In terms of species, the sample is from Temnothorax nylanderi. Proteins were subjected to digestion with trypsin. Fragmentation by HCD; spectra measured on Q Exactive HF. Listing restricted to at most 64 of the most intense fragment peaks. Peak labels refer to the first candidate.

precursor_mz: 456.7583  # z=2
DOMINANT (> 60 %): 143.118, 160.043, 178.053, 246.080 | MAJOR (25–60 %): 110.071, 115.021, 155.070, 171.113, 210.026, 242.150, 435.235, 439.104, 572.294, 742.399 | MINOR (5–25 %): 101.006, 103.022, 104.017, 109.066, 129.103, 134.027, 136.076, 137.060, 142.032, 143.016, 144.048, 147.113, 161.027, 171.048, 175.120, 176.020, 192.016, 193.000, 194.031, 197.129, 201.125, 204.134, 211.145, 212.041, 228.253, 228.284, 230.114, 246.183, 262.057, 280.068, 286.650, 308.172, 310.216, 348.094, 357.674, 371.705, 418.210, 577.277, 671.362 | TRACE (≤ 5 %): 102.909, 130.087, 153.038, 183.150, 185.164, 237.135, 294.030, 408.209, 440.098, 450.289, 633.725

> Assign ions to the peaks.
175.12 y1 +R, 435.24 y3 +PY, 572.29 y4 +H, 286.65 y4 2+, 671.36 y5 +V, 742.40 y6 +A, 371.71 y6 2+, 171.11 b2 +GI, 242.15 b3 +A, 418.21 y3-NH3, 143.12 a2, 308.17 internal AVH, 110.07 H immonium, 136.08 Y immonium

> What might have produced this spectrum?
GIAVHPYR
Assignment confidence: 95%
Lower-ranked matches: none